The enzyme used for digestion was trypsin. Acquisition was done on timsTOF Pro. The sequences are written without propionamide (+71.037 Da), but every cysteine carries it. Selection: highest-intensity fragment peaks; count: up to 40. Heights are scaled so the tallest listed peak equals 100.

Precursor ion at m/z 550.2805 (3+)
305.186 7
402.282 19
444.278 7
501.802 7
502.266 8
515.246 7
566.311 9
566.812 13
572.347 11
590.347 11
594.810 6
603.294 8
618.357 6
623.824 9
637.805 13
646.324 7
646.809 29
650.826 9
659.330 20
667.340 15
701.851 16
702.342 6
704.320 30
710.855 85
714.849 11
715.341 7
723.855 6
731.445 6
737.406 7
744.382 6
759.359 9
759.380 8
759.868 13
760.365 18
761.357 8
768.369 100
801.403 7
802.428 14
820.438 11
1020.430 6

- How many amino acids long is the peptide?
  It has 14 residues.

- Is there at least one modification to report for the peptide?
  Nope.

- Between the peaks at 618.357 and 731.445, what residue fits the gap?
  Peak-to-peak difference 113.088; matches leucine or isoleucine (L/I), residue mass 113.084.

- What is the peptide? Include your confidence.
  IDSSDEDRISEVRK
Est. probability: 0.99

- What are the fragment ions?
  y3 = 402.282, y5 = 618.357, y6 = 731.445, y7++ = 444.278, y9++ = 566.311, y10++ = 623.824, y11++ = 667.340, y12++ = 710.855, y13++ = 768.369, y12-H2O++ = 701.851, y12-NH3++ = 702.342, y13-H2O++ = 759.359, y13-H2O++ isotope = 759.868, y13-H2O++ 2nd isotope = 760.365

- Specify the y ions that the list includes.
  y3, y5, y6, y7, y9, y10, y11, y12 and y13.